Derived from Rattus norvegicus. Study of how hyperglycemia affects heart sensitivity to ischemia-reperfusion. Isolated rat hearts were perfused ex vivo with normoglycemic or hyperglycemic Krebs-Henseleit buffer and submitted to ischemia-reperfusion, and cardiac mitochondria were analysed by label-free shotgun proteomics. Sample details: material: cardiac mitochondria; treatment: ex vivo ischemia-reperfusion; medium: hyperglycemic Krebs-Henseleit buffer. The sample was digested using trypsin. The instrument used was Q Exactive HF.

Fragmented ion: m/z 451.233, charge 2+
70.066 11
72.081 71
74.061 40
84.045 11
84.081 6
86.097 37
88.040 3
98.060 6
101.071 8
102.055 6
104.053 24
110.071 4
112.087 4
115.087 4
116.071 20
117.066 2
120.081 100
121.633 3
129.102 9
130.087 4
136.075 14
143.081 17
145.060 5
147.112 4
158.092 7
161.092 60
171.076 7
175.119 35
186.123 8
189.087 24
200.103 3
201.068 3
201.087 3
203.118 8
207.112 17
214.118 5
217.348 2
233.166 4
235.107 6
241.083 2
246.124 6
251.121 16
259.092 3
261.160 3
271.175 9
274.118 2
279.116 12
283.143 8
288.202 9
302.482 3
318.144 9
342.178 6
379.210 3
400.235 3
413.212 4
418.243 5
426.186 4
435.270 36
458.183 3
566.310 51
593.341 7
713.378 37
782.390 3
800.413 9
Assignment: TSFMFLR
Chance of being right: 99%
Mods: none; Backbone bonds with an ion: 6 of 6; Precursor neutral mass: 900.451 Da
Ions assigned: 74.061 -> a1, 86.097 -> imm L/I, 104.053 -> imm M, 112.087 -> imm R-NH3, 120.081 -> imm F, 158.092 -> y1-NH3, 161.092 -> a2, 171.076 -> b2-H2O, 175.119 -> y1, 189.087 -> b2, 207.112 -> SF-CO internal, 233.166 -> FL-CO internal, 235.107 -> SF internal, 251.121 -> FM-CO internal, 261.160 -> FL internal, 271.175 -> y2-NH3, 279.116 -> FM internal, 288.202 -> y2, 318.144 -> b3-H2O, 418.243 -> y3-NH3, 426.186 -> FMF internal, 435.270 -> y3, 566.310 -> y4, 713.378 -> y5, 800.413 -> y6